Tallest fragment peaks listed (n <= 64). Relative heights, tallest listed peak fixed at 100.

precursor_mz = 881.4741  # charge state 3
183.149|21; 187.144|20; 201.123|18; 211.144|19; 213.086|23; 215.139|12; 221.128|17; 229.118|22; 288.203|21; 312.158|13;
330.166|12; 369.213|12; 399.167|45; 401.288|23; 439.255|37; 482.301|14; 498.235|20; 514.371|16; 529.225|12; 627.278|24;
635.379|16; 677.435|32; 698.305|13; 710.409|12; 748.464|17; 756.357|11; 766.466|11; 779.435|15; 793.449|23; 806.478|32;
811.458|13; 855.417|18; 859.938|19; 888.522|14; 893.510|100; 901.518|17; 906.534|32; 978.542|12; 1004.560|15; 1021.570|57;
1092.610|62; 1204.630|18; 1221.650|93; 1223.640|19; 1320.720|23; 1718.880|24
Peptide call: GTPLIDLTIPDWVEAQSEYLLLR
ID confidence: almost certain
Formula: C122H192N28O37; Bond coverage: 15 of 22; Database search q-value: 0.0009; Order not fixed by the main ion series: G1-L4, D6-L7, P10-W12, L22-R23
Labelled peaks: int PL-CO (183.149), int LT-CO (187.144), int ID-CO (201.123), int PL (211.144), int PD (213.086), int LT (215.139), int ID (229.118), y2 (288.203), int DLT-H2O (312.158), int DLT (330.166), b4 (369.213), int PDW (399.167), y3 (401.288), int PLID (439.255), b5 (482.301), int PDWV (498.235), y4 (514.371), int PDWVE (627.278), y5 (677.435), b7 (710.409), b8-H2O (793.449), y6 (806.478), b8 (811.458), y14^2+ (859.938), y7 (893.510), b9-H2O (906.534), y8 (1021.570), y9 (1092.610), y10-NH3 (1204.630), y10 (1221.650), y11 (1320.720), y14 (1718.880)

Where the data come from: Proteins were proteolysed with trypsin. MS/MS acquired on Q Exactive.